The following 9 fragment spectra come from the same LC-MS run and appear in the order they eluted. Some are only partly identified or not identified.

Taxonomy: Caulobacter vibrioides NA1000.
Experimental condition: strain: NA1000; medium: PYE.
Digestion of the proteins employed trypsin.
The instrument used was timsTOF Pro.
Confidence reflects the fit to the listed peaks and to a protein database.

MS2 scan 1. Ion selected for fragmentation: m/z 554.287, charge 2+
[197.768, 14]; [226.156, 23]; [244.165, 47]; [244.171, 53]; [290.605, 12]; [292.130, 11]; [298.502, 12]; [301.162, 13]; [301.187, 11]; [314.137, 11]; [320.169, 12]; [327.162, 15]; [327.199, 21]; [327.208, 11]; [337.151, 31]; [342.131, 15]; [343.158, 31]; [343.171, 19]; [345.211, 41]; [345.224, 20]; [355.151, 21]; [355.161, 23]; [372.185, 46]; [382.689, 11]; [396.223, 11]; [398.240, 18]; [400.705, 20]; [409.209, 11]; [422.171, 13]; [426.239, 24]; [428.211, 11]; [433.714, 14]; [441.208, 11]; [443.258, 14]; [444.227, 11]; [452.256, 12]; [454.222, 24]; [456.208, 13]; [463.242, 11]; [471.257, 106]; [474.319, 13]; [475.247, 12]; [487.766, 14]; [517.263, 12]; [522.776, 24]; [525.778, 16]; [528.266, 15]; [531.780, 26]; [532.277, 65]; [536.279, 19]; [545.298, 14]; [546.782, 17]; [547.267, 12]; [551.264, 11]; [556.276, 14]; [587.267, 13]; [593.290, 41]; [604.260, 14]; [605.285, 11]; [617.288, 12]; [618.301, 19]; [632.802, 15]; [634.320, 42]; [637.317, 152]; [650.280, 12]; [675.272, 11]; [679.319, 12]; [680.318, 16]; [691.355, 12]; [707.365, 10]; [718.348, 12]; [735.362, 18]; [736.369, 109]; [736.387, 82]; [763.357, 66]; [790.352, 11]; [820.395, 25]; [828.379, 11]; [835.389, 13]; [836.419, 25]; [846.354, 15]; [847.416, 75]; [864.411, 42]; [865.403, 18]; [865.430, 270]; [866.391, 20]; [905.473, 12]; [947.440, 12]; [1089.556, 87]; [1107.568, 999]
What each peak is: 226.156 (y2-H2O+); 244.165 (y2+); 327.199 (y3-H2O+); 345.211 (y3+); 355.161 (b3-NH3+); 372.185 (b3+); 443.258 (a4+); 454.222 (b4-NH3+); 471.257 (b4+); 517.263 (y8-NH3++); 525.778 (y8++); 617.288 (b5-NH3+); 634.320 (b5+); 637.317 (y5+); 735.362 (a6+); 736.387 (y6+); 763.357 (b6+); 836.419 (a7+); 847.416 (y7-H2O+); 864.411 (b7+); 865.430 (y7+); 1107.568 (precursor+)
Peptide candidates:
* GK[Carbamidomethyl]EVYETPK	70%

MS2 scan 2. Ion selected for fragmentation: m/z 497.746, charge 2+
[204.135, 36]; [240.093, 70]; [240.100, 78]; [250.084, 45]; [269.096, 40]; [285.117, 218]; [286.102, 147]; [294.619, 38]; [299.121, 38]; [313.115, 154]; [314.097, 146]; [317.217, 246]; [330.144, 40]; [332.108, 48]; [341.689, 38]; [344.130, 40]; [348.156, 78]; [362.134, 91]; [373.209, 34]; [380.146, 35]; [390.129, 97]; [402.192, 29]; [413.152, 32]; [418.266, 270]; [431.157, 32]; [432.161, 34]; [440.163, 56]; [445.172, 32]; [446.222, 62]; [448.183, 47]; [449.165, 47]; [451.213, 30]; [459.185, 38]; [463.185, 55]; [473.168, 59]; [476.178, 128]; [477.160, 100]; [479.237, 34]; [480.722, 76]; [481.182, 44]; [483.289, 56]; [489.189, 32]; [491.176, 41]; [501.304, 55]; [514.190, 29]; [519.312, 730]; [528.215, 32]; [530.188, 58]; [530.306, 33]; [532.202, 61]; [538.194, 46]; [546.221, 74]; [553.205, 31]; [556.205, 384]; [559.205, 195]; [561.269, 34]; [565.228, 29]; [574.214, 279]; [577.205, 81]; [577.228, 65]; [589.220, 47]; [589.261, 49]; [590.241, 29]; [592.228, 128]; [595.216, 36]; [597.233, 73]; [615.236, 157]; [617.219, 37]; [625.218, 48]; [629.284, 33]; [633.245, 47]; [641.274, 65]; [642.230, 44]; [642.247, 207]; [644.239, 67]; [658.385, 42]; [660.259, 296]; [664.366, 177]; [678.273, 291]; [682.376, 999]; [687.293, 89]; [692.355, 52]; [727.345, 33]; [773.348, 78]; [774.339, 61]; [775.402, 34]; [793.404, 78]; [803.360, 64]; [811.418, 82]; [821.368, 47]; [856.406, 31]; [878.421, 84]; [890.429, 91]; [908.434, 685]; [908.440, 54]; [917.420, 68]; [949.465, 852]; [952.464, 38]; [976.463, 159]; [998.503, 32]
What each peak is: 204.135 (y2+); 285.117 (a3+); 313.115 (b3+); 317.217 (y3+); 341.689 (y6++); 362.134 (int(S[Dehydrated]EY)); 373.209 (int(TTIG)); 418.266 (y4+); 448.183 (a4+); 463.185 (int(S[Dehydrated]EYT)); 476.178 (b4+); 501.304 (y5-H2O+); 519.312 (y5+); 559.205 (b5-H2O+); 577.228 (b5+); 660.259 (b6-H2O+); 664.366 (y6-H2O+); 678.273 (b6+); 682.376 (y6+); 773.348 (b7-H2O+); 774.339 (b7-NH3+); 793.404 (y7-H2O+); 811.418 (y7+)
Peptide candidates:
* NS[Dehydrated]EYTTIGK	55%
* NSE[Dehydrated]YTTIGK	30%
Taxon: Caulobacter vibrioides

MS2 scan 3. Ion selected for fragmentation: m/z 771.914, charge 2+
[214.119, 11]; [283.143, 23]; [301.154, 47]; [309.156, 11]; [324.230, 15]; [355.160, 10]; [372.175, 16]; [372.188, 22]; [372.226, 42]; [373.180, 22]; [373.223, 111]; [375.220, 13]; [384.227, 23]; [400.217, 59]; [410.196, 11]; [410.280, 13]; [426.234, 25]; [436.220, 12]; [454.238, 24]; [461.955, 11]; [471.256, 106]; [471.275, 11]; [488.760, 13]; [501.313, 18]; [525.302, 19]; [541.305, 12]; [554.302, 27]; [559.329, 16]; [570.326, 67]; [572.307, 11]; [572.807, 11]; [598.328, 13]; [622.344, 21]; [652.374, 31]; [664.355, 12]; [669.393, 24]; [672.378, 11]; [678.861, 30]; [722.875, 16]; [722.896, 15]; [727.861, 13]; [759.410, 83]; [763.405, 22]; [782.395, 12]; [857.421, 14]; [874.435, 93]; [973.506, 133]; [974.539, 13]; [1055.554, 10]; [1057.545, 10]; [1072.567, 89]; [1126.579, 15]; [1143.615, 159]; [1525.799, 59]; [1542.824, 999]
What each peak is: 214.119 (int(NV)); 283.143 (b3-H2O+); 301.154 (b3+); 372.188 (int(SNVA)); 372.226 (a4+); 373.223 (y3+); 384.227 (int(NVAV)); 400.217 (b4+); 471.256 (b5+); 501.313 (y4+); 541.305 (y5-NH3+); 570.326 (b6+); 572.307 (y11++); 572.807 (y11++ isotope); 652.374 (b7-NH3+); 669.393 (b7+); 672.378 (y6+); 678.861 (y13++); 759.410 (y7+); 763.405 (precursor-NH3++); 857.421 (y8-NH3+); 874.435 (y8+); 973.506 (y9+); 1055.554 (y10-NH3+); 1072.567 (y10+); 1126.579 (y11-NH3+); 1143.615 (y11+); 1542.824 (precursor+)
Peptide candidates:
* VSNVAVVDSNGKPTR	99%
Taxon: Caulobacter vibrioides

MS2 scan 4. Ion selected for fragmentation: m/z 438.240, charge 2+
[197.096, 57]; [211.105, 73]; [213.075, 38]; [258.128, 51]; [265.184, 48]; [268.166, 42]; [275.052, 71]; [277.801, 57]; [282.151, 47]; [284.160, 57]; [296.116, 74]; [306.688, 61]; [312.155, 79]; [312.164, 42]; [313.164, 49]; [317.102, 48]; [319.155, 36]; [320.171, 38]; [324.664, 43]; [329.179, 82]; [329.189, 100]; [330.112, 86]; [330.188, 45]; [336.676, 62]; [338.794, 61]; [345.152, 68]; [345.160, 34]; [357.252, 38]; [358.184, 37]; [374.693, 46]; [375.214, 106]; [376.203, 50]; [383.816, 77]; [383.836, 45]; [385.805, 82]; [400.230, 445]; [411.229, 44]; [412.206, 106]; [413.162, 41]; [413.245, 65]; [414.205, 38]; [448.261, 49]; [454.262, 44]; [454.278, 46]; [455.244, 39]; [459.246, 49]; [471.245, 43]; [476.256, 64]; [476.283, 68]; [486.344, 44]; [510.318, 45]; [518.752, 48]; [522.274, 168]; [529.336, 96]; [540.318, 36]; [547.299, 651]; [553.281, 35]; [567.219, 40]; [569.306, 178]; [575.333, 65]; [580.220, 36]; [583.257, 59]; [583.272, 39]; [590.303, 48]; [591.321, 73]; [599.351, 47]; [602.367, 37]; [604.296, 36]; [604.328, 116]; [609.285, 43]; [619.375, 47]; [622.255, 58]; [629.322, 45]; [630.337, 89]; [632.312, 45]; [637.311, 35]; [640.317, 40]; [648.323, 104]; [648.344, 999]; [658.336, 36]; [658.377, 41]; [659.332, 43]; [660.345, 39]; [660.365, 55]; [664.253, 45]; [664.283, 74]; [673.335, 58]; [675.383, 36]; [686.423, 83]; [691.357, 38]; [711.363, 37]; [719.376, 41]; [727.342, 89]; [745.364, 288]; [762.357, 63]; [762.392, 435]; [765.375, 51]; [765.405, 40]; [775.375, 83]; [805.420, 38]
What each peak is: nothing assigned
Peptide candidates: no reliable match

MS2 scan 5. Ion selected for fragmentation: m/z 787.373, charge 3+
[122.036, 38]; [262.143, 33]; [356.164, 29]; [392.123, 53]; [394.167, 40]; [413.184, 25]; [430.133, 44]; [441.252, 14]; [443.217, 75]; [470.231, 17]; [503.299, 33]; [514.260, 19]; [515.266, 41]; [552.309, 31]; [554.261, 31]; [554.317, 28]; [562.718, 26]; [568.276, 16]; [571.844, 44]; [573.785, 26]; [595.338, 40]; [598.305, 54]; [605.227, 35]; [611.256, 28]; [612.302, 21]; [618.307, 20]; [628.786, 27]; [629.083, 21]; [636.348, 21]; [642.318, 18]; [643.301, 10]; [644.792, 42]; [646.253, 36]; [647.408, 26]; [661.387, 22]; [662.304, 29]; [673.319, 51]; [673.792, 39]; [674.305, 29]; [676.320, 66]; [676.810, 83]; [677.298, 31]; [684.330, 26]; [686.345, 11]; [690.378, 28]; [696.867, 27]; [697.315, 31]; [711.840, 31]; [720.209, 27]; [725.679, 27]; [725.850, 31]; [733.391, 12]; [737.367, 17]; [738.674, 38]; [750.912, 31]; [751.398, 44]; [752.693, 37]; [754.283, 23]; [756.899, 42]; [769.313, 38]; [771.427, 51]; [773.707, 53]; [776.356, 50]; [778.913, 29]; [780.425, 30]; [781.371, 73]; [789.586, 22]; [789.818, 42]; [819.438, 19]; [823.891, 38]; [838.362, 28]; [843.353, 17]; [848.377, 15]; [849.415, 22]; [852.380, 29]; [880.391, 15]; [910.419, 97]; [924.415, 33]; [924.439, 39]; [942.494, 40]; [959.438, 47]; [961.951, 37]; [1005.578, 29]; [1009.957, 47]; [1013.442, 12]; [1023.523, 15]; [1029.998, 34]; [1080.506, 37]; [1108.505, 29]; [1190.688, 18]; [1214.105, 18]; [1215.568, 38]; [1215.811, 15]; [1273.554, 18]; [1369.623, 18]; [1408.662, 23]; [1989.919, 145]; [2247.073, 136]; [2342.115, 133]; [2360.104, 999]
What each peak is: 443.217 (b4+); 470.231 (b10-H2O++); 514.260 (b5+); 552.309 (y4+); 573.785 (y10++); 643.301 (b6+); 676.320 (b14++); 697.315 (b7-NH3+); 725.850 (b15++); 781.371 (precursor-H2O+++); 823.891 (y16++); 910.419 (y8+); 959.438 (y19++); 2360.104 (precursor+)
Peptide candidates:
* DAK[Carbamidomethyl]AAEATAAGAEHVGADDLYEK	35%

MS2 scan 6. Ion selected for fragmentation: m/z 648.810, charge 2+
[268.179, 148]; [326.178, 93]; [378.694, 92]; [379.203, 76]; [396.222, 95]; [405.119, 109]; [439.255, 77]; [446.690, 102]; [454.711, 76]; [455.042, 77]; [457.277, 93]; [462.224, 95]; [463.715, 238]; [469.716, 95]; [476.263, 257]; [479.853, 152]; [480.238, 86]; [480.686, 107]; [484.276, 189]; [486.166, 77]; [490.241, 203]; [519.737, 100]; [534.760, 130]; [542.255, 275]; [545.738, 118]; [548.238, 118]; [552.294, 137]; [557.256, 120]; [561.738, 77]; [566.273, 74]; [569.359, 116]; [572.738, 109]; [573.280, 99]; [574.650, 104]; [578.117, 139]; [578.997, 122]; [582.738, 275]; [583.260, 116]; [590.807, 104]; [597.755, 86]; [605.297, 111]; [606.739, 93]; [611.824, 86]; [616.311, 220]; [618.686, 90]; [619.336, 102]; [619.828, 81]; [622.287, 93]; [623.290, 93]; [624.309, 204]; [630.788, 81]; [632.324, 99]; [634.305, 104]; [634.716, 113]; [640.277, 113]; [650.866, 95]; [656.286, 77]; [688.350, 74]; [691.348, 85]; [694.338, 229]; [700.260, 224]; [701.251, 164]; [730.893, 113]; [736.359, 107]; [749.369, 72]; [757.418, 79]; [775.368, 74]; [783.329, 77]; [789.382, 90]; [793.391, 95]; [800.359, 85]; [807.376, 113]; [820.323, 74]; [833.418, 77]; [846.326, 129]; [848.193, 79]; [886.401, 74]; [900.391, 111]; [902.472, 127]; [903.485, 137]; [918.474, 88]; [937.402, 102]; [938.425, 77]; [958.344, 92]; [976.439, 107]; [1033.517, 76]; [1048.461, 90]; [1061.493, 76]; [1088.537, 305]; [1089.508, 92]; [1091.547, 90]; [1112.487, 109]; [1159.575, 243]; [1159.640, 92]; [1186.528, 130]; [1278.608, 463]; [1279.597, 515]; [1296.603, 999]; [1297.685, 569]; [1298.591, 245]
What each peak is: nothing assigned
Peptide candidates: no confident match

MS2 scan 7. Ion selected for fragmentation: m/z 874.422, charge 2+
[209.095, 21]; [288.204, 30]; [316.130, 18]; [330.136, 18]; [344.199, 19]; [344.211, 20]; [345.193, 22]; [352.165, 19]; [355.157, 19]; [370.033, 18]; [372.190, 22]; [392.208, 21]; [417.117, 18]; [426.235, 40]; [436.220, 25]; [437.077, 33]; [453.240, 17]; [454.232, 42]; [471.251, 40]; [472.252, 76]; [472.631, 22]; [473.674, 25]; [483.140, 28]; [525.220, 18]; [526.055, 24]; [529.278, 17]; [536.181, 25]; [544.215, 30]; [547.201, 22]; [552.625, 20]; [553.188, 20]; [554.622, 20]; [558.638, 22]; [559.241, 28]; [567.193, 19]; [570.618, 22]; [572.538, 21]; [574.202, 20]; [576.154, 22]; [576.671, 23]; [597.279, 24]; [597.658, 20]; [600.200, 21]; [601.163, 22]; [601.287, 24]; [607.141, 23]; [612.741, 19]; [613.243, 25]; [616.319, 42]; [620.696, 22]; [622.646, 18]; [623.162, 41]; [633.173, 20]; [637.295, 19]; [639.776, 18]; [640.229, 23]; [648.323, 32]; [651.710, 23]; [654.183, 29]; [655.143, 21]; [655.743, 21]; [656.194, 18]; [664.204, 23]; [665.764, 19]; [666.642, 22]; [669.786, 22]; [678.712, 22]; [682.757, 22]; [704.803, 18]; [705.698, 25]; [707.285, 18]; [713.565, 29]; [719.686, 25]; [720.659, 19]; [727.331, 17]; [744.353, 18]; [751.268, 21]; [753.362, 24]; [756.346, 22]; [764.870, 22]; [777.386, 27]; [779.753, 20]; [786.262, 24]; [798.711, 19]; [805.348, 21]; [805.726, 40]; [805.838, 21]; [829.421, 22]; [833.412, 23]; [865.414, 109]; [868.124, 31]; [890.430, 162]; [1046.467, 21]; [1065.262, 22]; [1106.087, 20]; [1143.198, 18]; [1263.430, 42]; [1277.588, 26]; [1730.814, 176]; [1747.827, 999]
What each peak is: 288.204 (y2+); 453.240 (b5-H2O+); 454.232 (b5-NH3+); 471.251 (b5+); 648.323 (y6+); 744.353 (y15-NH3++); 833.412 (y8+); 865.414 (precursor-H2O++); 890.430 (y9+); 1277.588 (y13+); 1747.827 (precursor+)
Peptide candidates:
* VGSNIGSGWGGQSSADIR	50%

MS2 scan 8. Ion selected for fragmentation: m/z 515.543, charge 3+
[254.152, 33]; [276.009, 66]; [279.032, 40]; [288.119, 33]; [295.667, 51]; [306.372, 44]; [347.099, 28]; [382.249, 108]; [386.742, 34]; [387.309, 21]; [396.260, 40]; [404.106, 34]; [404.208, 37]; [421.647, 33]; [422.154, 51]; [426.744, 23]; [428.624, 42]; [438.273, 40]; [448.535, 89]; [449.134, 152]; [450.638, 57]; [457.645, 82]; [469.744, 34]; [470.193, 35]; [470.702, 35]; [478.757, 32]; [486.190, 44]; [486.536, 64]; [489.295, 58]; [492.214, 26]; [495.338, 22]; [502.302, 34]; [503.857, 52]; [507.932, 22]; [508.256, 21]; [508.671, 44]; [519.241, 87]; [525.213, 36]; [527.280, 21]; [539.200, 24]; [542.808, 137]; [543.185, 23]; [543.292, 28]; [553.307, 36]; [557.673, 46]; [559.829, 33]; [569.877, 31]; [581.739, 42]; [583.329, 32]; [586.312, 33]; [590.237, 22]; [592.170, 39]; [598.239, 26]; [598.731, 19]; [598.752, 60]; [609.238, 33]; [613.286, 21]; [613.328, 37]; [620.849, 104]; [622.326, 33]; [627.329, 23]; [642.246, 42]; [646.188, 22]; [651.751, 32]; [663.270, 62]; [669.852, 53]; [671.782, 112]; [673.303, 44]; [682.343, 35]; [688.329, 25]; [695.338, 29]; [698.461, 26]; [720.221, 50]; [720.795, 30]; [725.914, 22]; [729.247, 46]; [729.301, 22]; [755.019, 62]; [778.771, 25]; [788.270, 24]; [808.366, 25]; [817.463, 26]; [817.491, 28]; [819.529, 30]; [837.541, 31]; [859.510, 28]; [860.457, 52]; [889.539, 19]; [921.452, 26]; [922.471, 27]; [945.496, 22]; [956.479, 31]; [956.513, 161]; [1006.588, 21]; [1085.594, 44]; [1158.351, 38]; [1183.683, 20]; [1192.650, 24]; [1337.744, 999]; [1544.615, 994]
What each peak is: 486.536 (y12+++); 502.302 (y4+); 598.239 (y10++); 613.328 (y5-H2O+); 663.270 (y11-NH3++); 671.782 (y11++); 720.795 (y12-NH3++); 729.301 (y12++); 1158.351 (b10+); 1544.615 (precursor+)
Peptide candidates:
* SDFEQPGDEDVLR plus a calcium ion in place of two protons (+37.947 Da), site not determined	30%

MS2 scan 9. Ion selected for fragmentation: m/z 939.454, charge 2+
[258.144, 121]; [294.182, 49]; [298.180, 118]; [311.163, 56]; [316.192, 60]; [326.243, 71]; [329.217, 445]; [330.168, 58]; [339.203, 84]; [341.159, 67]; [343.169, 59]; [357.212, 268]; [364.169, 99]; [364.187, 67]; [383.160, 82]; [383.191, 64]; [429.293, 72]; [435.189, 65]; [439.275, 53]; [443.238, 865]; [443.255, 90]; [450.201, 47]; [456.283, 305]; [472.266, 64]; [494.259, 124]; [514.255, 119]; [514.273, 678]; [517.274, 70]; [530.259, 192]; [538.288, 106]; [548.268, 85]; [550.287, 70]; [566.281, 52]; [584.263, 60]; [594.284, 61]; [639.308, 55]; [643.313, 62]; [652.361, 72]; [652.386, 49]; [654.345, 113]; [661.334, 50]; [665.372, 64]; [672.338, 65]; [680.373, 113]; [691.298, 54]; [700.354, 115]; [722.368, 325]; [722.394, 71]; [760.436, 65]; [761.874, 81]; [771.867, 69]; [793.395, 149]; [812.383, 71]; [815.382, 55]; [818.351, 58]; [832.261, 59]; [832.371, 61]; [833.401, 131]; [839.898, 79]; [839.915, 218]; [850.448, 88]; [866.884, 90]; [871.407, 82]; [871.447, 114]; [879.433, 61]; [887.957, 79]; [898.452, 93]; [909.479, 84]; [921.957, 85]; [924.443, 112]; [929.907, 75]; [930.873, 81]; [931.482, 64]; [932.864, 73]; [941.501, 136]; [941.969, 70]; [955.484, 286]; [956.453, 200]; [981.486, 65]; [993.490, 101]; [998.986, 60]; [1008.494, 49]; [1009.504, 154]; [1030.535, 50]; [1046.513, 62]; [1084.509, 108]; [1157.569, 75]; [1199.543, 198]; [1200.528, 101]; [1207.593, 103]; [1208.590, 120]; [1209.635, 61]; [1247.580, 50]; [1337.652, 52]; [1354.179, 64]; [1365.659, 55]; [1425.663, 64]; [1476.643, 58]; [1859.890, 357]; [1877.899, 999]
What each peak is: 298.180 (b3-H2O+); 316.192 (b3+); 364.187 (int(SYL)); 443.238 (y4+); 514.273 (y5+); 538.288 (a5+); 548.268 (b5-H2O+); 566.281 (b5+); 700.354 (y6+); 898.452 (y8+); 955.484 (y9+); 1084.509 (y10+); 1199.543 (y11+); 1877.899 (precursor+)
Peptide candidates:
* LTTSYLDEGPTWAPNGR	99%
Taxon: Caulobacter vibrioides